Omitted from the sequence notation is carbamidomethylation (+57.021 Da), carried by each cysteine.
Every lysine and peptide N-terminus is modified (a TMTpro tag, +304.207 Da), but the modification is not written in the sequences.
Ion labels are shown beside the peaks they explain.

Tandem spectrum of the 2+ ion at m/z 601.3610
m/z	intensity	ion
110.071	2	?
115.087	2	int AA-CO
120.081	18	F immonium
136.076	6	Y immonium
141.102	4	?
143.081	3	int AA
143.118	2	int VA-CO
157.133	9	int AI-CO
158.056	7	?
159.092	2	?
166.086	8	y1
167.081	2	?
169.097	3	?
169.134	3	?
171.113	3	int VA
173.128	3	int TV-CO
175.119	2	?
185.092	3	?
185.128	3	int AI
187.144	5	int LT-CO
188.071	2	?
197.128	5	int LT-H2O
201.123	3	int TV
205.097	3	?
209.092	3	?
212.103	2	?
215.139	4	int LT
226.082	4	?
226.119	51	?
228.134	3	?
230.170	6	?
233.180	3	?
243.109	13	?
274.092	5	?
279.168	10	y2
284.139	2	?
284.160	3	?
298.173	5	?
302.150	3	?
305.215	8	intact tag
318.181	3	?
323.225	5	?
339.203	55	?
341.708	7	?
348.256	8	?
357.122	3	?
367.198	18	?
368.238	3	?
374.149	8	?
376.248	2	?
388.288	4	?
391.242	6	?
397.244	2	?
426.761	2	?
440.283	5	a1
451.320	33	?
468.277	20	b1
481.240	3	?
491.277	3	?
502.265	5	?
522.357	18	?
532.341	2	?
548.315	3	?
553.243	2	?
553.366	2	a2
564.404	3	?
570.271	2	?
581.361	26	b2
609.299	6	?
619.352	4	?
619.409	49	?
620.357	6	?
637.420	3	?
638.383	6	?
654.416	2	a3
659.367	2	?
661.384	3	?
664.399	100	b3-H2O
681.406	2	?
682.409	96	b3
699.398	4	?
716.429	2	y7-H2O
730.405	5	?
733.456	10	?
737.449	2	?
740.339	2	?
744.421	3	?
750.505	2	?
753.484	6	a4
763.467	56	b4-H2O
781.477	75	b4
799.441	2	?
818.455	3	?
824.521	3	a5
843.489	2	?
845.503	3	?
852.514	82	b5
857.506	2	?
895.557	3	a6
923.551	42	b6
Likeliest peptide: YLTVAAIF (confidence 99%)
Modified residues: only the fixed ones
Molecular formula: C53[13C]7H93N9[15N]2O14
Error: -0.4 ppm
Intensity explained: 58%
Stretches of unproven order: none

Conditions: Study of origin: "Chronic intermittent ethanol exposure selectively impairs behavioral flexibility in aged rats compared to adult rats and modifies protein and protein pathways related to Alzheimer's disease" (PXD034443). Sample: Rattus norvegicus. Recorded for this sample: material: hippocampus; time: young adult (8 weeks old at start); tmt mix: ethanol gavage and water gavage rats; fraction: 17. Proteins were cut into peptides with trypsin. Instrument: Q Exactive HF.